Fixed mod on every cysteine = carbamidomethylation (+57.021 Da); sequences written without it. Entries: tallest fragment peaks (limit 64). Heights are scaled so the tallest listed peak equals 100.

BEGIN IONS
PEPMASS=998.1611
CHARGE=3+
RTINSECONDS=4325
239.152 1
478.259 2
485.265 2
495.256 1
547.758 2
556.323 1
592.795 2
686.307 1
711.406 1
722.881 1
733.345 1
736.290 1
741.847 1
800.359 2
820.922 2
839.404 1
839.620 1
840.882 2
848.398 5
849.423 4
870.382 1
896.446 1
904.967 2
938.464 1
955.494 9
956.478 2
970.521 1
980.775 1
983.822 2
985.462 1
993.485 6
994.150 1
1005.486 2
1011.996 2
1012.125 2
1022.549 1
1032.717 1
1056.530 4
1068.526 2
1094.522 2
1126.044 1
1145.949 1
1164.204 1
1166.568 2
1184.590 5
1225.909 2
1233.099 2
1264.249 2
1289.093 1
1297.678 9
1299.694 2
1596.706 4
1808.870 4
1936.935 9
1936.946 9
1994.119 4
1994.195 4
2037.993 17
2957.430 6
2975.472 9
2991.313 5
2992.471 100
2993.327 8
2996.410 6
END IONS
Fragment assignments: 239.152 -> b2-H2O | 485.265 -> b4 | 495.256 -> y4 | 547.758 -> b10 2+ | 592.795 -> y10 2+ | 733.345 -> b14-NH3 2+ | 741.847 -> b14 2+ | 839.404 -> b16-H2O 2+ | 848.398 -> b16 2+ | 896.446 -> b17-NH3 2+ | 938.464 -> y8-NH3 | 955.494 -> y8 | 1056.530 -> y9 | 1094.522 -> b10 | 1166.568 -> y10-H2O | 1184.590 -> y10 | 1297.678 -> y11 | 1596.706 -> b15 | 1808.870 -> b17 | 1936.935 -> b18 | 2037.993 -> b19 | 2992.471 -> parent
Peptide call: QKLDFGGAYNSTAENVLQTPYTVANYK
Probability: 0.90
Mods: none
Molecular formula: C134H202N34O44
Calculated monoisotopic mass: 2991.4614 Da
Explained intensity: 63%
Backbone bonds with an ion: 9 of 26
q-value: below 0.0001
Precursor neutral mass: 2991.461 Da

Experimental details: In terms of species, the sample is from Flavobacterium johnsoniae. The sample: medium: CYE medium. The digest was prepared with trypsin. The mass spectrometer used for acquisition was timsTOF Pro.